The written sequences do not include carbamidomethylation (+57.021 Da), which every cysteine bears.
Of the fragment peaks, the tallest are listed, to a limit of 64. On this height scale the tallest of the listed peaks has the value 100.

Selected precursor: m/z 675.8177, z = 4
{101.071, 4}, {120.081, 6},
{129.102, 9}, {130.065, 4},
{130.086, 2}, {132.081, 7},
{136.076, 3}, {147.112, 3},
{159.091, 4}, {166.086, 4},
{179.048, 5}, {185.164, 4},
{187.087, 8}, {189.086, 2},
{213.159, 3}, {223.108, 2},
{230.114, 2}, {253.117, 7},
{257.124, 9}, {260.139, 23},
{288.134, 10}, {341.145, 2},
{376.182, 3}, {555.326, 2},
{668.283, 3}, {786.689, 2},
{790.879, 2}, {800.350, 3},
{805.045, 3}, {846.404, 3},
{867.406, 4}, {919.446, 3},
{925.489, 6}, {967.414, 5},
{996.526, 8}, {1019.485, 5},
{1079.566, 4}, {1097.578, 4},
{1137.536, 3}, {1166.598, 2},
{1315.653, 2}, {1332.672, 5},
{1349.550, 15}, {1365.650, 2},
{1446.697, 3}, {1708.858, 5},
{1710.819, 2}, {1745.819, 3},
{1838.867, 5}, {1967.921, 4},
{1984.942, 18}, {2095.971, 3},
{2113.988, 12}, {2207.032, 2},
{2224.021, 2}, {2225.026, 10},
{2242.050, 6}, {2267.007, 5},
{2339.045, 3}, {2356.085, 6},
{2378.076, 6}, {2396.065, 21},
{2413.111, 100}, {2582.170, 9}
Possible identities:
  TWGNQEFEQSKRKNPAMYENDK (confidence 99%)
Chemical formula: C116H174N34O39S
Theoretical neutral mass: 2699.2398 Da
Cleavages seen: 13 of 21
Taxon: Mus musculus
Neutral mass: 2699.242 Da
Ions assigned:
- imm Q, 101.071
- imm F, 120.081
- y1-H2O, 129.102
- y1-NH3, 130.086
- imm Y, 136.076
- y1, 147.112
- imm W, 159.091
- y4(2+), 253.117
- a2, 260.139
- b2, 288.134
- y3, 376.182
- y5, 668.283
- y20(3+), 805.045
- y14-NH3(2+), 846.404
- b14(2+), 867.406
- y15(2+), 919.446
- y8, 967.414
- y11, 1365.650
- y14, 1708.858
- y16-NH3, 1967.921
- y16, 1984.942
- y17-H2O, 2095.971
- y17, 2113.988
- y18-H2O, 2224.021
- y18-NH3, 2225.026
- y18, 2242.050
- y19-NH3, 2339.045
- y19, 2356.085
- y20-NH3, 2396.065
- y20, 2413.111
- y21-NH3, 2582.170
Probable second peptide in the scan: IVDARPAMAATSF/2 at m/z 675.35, with y1 166.086, b2 213.159, b5 555.326, b9 925.489, b10 996.526, b11 1097.578, y11 1137.536

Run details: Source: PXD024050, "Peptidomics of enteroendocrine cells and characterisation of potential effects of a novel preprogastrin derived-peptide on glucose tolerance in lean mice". The origin of the sample is Mus musculus. Note that the peptides were measured with no protease digestion. The peptides were measured on Q Exactive.